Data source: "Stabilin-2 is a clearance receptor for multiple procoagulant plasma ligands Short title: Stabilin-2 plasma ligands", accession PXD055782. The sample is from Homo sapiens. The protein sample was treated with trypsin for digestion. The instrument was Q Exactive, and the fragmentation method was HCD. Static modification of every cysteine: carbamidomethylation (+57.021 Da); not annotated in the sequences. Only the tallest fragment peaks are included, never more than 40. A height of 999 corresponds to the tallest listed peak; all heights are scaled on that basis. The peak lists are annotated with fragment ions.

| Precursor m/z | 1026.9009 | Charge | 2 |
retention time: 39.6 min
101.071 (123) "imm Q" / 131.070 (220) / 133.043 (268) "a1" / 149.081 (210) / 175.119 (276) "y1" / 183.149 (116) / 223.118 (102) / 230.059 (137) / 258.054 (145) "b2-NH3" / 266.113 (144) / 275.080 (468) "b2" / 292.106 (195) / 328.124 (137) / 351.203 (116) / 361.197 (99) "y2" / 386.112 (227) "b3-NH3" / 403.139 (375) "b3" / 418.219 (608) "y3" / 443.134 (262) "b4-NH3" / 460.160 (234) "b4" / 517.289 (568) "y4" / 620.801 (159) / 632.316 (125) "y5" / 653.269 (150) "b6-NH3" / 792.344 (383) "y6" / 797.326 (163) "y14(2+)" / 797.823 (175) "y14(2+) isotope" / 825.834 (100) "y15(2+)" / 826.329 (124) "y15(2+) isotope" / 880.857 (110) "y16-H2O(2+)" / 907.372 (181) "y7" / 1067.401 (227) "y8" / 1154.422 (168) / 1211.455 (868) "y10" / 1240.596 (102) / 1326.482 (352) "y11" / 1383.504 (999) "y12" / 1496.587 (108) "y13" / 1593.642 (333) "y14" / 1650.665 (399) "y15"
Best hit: CNQGPLGDGSCDCDVGWR
Reliability: secure, 99%
Chemical formula: C80H121N27O31S3
Explained intensity: 82%
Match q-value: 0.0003
Protein match: Stabilin-2 (STAB2, Q8WWQ8)
Protein positions: 1406-1423
Order not fixed by the main ion series: C1-N2, G9-S10